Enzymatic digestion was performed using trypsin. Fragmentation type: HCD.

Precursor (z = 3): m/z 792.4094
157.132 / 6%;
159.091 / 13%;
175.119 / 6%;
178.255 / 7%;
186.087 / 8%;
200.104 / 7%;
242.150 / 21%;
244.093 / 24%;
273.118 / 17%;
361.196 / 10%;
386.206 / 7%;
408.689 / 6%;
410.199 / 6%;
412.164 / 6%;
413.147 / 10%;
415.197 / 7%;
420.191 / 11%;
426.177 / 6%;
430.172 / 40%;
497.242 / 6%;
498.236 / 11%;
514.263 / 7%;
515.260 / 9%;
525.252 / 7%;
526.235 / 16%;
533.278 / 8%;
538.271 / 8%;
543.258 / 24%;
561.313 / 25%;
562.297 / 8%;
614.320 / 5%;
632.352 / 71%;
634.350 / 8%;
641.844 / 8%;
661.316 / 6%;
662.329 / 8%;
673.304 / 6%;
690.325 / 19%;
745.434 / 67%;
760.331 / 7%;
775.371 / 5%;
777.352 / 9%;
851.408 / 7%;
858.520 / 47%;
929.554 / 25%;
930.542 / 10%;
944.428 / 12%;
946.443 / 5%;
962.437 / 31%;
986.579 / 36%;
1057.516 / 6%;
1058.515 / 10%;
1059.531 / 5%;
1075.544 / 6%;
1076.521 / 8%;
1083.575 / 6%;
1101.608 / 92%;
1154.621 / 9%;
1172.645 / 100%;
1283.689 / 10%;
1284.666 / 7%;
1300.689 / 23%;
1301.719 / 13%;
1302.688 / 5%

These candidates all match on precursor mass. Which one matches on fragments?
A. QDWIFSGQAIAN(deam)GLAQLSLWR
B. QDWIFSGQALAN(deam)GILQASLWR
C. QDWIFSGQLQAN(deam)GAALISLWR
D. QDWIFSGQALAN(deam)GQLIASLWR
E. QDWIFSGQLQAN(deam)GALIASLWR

E.

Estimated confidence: almost certain, 99%
Fragment ions: imm. W = 159.091, y1 = 175.119, GQ internal = 186.087, QA internal = 200.104, QL internal = 242.150, b2 = 244.093, SGQ internal = 273.118, y2 = 361.196, SGQL internal = 386.206, b3-H2O = 412.164, b3-NH3 = 413.147, DWI internal = 415.197, FSGQ internal = 420.191, b3 = 430.172, a4 = 515.260, b4-H2O = 525.252, b4-NH3 = 526.235, b4 = 543.258, y4 = 561.313, y5 = 632.352, y12-H2O++ = 641.844, a5 = 662.329, b5-NH3 = 673.304, b5 = 690.325, y6 = 745.434, b6-NH3 = 760.331, b6 = 777.352, y7 = 858.520, y8 = 929.554, b8-H2O = 944.428, b8 = 962.437, y9 = 986.579, b9-H2O = 1057.516, y10 = 1101.608, y11-H2O = 1154.621, y11 = 1172.645, y12 = 1300.689